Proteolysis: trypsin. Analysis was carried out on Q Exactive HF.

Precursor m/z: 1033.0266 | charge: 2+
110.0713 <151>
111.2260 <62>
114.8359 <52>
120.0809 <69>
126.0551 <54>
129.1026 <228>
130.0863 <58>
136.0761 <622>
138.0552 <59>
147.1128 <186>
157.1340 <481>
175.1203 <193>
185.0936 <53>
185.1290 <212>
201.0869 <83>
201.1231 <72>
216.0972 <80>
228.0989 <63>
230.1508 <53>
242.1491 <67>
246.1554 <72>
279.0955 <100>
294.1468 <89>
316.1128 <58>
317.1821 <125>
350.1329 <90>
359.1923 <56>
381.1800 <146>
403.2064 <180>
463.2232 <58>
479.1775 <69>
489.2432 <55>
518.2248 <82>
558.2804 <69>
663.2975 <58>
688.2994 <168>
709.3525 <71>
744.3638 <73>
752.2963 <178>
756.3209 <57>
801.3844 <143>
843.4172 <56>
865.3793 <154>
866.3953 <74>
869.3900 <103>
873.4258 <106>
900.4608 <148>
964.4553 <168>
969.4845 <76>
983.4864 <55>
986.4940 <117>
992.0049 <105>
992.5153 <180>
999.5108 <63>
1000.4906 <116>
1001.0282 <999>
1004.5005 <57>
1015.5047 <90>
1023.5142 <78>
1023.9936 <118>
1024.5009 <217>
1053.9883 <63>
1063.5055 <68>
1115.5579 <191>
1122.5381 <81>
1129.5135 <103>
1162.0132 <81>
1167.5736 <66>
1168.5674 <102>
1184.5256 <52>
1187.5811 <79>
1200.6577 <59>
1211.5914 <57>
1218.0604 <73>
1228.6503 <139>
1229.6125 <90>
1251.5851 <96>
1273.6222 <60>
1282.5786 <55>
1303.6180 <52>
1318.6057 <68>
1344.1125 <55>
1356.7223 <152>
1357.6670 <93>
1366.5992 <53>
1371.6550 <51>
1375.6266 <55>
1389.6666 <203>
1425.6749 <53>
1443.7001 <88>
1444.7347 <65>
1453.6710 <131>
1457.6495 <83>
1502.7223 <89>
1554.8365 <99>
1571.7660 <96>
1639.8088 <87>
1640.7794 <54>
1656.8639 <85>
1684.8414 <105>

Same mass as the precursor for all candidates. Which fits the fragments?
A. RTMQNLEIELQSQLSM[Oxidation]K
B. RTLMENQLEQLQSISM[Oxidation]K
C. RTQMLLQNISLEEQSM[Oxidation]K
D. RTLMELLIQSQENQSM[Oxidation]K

A, namely RTMQNLEIELQSQLSM[Oxidation]K. Counting the matched b and y ions gives 12 for A, 10 for B, 4 for C and 4 for D.

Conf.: 99%
Marked peaks: 147.1128 is y1 +K, 294.1468 is y2 +M[Oxidation], 381.1800 is y3 +S, 709.3525 is y6 +SQL, 873.4258 is b7, 986.4940 is b8 +I, 1115.5579 is b9 +E, 558.2804 is b9++, 1228.6503 is b10 +L, 1443.7001 is b12 +QS, 1571.7660 is b13 +Q, 1684.8414 is b14 +L, 129.1026 is y1-H2O, 130.0863 is y1-NH3, 230.1508 is y2-CH4SO, 317.1821 is y3-CH4SO, 969.4845 is b8-NH3, 1211.5914 is b10-NH3, 1656.8639 is a14, 1001.0282 is prec-CH4SO++, 1024.5009 is prec-NH3++